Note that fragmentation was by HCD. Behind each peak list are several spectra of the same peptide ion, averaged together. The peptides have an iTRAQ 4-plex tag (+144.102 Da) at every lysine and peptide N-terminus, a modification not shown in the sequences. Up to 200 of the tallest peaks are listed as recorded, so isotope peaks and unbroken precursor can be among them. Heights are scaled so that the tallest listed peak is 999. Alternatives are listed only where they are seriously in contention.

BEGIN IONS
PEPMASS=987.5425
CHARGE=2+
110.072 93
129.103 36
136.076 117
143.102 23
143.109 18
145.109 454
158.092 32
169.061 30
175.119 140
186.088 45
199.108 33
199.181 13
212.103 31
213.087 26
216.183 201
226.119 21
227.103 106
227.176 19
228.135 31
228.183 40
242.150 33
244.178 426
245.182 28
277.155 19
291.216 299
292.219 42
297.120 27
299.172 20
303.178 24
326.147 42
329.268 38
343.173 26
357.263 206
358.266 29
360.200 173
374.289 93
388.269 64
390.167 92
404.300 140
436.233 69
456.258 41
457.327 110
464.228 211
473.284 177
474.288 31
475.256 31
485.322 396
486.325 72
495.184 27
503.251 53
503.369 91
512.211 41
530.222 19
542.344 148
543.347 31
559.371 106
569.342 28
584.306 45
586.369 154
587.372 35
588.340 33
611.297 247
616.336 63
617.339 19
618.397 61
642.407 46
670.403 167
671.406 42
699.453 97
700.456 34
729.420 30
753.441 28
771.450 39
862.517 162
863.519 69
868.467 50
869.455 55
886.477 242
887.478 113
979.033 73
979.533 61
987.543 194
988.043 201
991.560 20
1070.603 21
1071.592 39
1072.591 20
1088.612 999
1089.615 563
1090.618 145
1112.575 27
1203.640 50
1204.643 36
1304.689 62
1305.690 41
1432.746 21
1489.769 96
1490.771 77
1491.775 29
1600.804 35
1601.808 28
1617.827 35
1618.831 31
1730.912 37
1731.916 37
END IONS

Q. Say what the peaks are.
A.
m/z 136.076: imm. Y
m/z 145.109: tag ion
m/z 158.092: y1-NH3
m/z 175.119: y1
m/z 186.088: internal QG
m/z 199.108: internal PE-CO
m/z 199.181: internal LL-CO
m/z 213.087: internal DP
m/z 216.183: a1
m/z 227.103: internal PE
m/z 227.176: internal LL
m/z 242.150: internal IQ
m/z 244.178: b1
m/z 245.182: b1 isotope
m/z 277.155: internal YL
m/z 299.172: internal IQG
m/z 303.178: y2
m/z 329.268: a2
m/z 343.173: y3-NH3
m/z 357.263: b2
m/z 358.266: b2 isotope
m/z 360.200: y3
m/z 390.167: internal PEY
m/z 456.258: y4-NH3
m/z 457.327: a3
m/z 473.284: y4
m/z 474.288: y4 isotope
m/z 485.322: b3
m/z 486.325: b3 isotope
m/z 503.251: internal PEYL
m/z 542.344: b4
m/z 543.347: b4 isotope
m/z 569.342: y5-NH3
m/z 586.369: y5
m/z 587.372: y5 isotope
m/z 616.336: internal PEYLL
m/z 617.339: internal PEYLL isotope
m/z 642.407: a5
m/z 670.403: b5
m/z 671.406: b5 isotope
m/z 699.453: y6
m/z 700.456: y6 isotope
m/z 729.420: internal PEYLLL
m/z 753.441: b6-H2O
m/z 771.450: b6
m/z 862.517: y7
m/z 863.519: y7 isotope
m/z 868.467: b7-H2O
m/z 869.455: b7-NH3
m/z 886.477: b7
m/z 887.478: b7 isotope
m/z 979.033: p-NH3++
m/z 979.533: p-NH3++ isotope
m/z 987.543: p++
m/z 988.043: p++ isotope
m/z 991.560: y8
m/z 1070.603: y9-H2O
m/z 1071.592: y9-NH3
m/z 1072.591: y9-NH3 isotope
m/z 1088.612: y9
m/z 1089.615: y9 isotope
m/z 1090.618: y9 2nd isotope
m/z 1112.575: b9
m/z 1203.640: y10
m/z 1204.643: y10 isotope
m/z 1304.689: y11
m/z 1305.690: y11 isotope
m/z 1432.746: y12
m/z 1489.769: y13
m/z 1490.771: y13 isotope
m/z 1491.775: y13 2nd isotope
m/z 1600.804: y14-NH3
m/z 1601.808: y14-NH3 isotope
m/z 1617.827: y14
m/z 1618.831: y14 isotope
m/z 1730.912: y15
m/z 1731.916: y15 isotope

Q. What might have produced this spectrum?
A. VIQGQTDPEYLLLGQR [very high, 99%]

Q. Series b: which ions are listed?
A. b1, b2, b3, b4, b5, b6, b7 and b9.

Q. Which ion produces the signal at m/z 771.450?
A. Identity of m/z 771.450: b6 - the first 6 residues (VIQGQT), charge 1+.

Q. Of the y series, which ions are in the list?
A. y1, y2, y3, y4, y5, y6, y7, y8, y9, y10, y11, y12, y13, y14 and y15.